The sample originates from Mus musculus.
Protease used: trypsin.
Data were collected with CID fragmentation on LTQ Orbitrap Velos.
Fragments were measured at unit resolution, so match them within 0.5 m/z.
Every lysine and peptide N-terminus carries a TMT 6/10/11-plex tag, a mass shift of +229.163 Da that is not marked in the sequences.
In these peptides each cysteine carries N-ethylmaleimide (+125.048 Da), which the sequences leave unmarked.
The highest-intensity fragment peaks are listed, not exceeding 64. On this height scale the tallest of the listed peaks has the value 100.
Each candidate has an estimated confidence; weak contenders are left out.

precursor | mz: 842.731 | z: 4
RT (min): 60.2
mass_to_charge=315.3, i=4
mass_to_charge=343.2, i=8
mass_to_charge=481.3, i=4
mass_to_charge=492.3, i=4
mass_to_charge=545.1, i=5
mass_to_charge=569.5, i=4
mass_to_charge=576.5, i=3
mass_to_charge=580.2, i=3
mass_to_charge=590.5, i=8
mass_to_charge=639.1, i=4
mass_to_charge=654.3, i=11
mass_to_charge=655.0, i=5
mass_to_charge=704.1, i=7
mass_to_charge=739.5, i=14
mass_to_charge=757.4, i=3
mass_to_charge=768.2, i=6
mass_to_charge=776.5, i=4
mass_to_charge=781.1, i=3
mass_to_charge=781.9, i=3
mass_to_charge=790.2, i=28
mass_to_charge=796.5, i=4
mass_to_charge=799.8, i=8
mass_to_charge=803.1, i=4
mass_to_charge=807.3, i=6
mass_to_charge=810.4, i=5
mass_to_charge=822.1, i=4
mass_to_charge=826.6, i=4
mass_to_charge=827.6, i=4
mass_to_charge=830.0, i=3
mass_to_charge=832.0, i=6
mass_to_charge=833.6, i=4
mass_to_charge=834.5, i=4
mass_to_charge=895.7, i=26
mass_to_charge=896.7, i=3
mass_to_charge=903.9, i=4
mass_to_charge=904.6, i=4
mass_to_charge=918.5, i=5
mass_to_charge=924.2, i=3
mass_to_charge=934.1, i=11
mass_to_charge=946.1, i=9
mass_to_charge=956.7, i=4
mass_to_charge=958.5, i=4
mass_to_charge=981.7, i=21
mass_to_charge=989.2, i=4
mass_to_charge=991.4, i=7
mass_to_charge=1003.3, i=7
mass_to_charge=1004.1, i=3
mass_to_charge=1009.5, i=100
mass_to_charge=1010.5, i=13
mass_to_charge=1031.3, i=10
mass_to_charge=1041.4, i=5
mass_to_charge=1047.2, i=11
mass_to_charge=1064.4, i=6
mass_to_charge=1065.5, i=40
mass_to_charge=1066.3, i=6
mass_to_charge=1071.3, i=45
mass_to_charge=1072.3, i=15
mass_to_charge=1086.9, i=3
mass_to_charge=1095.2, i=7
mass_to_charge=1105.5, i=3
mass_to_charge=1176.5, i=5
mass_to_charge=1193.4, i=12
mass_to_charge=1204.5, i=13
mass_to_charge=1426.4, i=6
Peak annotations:
776.5  y_4
918.5  y_6
946.1  y_16^2
981.7  y_17^2
1031.3  y_18^2
1095.2  y_19^2
1193.4  y_21^2
934.1  y_23^3
1009.5  y_25^3
343.2  b_1
569.5  b_3
492.3  b_5^2
590.5  b_7^2
654.3  b_8^2
739.5  b_10^2
790.2  b_11^2
989.2  b_15^2
1065.5  b_25^3
315.3  a_1
Candidates:
  LPEGKPVQVATPMVASSEAVAAEKDR [99%]
Modifications: only the fixed ones | Share of listed intensity explained: 51% | Bond coverage: 12 of 25 | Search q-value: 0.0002 | Protein: Rab11 family-interacting protein 5 (Rab11fip5, Q8R361) | Location: 424-449 | Observed mass: 3366.895 Da